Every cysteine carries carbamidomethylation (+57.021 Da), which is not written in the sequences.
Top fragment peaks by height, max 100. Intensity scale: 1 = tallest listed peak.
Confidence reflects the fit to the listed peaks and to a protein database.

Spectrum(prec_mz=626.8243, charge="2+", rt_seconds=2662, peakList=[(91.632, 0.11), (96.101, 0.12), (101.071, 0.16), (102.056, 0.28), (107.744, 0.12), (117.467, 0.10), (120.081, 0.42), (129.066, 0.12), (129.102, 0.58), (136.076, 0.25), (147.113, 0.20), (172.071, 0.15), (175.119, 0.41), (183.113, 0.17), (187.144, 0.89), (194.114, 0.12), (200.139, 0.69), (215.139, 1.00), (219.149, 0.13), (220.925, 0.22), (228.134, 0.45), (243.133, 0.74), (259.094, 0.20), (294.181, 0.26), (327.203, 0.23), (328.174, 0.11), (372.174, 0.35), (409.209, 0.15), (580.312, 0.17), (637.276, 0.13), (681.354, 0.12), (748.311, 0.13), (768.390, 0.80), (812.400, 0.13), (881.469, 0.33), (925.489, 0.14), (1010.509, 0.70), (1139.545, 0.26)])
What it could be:
1) IEEISTEYIR - 99%
Mods: none; Molecular formula: C55H89N13O20; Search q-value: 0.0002; Protein match: Alanine--tRNA ligase (ALA1, A0A1L9UII1); Species: Aspergillus brasiliensis; Neutral mass: 1251.634 Da; Order not fixed by the main ion series: E7-I9
Peak annotations:
102.056: imm E
136.076: imm Y
175.119: y1+
215.139: a2+
243.133: b2+
259.094: internal-EE
372.174: b3+
580.312: y4+
681.354: y5+
768.390: y6+
881.469: y7+
1010.509: y8+
1139.545: y9+

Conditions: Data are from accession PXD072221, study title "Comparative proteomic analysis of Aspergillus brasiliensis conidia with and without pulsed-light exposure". Sampled organism(s): Aspergillus brasiliensis CBS 101740. Sample conditions: strain: CBS 101740; material: conidia; treatment: pulsed light; dose: 1.24 J/cm2. Protease: trypsin. Tandem mass spectra were obtained on Q Exactive HF.